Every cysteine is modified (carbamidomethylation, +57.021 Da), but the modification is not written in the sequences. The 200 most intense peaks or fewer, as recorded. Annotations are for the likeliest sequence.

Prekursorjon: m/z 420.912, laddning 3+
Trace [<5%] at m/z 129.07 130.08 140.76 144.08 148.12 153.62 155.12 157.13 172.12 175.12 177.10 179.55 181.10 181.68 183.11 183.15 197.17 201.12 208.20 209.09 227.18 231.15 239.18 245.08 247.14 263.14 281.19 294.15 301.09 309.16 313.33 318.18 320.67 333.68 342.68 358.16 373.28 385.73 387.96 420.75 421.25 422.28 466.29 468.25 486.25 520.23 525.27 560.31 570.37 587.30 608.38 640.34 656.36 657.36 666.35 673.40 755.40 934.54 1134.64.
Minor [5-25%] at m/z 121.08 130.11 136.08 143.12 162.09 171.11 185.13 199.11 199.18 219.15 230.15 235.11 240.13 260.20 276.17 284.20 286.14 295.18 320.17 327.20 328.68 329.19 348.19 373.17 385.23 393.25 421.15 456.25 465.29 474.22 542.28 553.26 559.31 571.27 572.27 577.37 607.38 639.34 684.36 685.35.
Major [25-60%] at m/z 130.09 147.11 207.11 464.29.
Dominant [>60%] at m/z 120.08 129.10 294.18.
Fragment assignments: 120.08 = F immonium, 121.08 = F immonium iso1, 129.10 = y1-H2O, 130.09 = y1-NH3, 130.11 = y1-H2O iso1, 147.11 = y1, 148.12 = y1 iso1, 157.13 = IA-CO internal, 171.11 = a2, 172.12 = a2 iso1, 181.10 = b2-H2O, 185.13 = IA internal, 199.11 = b2, 199.18 = LI-CO internal, 219.15 = VF-CO internal, 227.18 = LI internal, 230.15 = TK internal, 245.08 = ED internal, 247.14 = VF internal, 276.17 = y2-H2O, 284.20 = IAV internal, 286.14 = b5²⁺, 294.18 = y2, 295.18 = y2 iso1, 318.18 = AVF internal, 327.20 = b3, 333.68 = b6-H2O²⁺, 342.68 = b6²⁺, 358.16 = EDL internal, 373.17 = KED internal, 393.25 = y3, 456.25 = b4, 464.29 = y4, 465.29 = y4 iso1, 466.29 = y4 iso2, 474.22 = TKED internal, 486.25 = KEDL internal, 553.26 = b5-H2O, 571.27 = b5, 572.27 = b5 iso1, 577.37 = y5, 656.36 = a6, 657.36 = a6 iso1, 666.35 = b6-H2O, 684.36 = b6
Match: PTKEDLIAVFK
Confidence: 99%
Alternatives: none found
PTMs: none; Molecular formula: C59H97N13O17; Share of listed intensity explained: 68%; Bond coverage: 9 of 10; Neutral mass: 1259.714 Da; Order taken from the database: P1-T2

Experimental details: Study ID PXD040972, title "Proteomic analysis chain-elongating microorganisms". Experimental condition: organism: Clostridium kluyveri-dominated enrichment culture; material: cell pellet; medium: mineral medium. Protease: trypsin. The peptide ions were fragmented by HCD; the mass spectrometer was Q Exactive.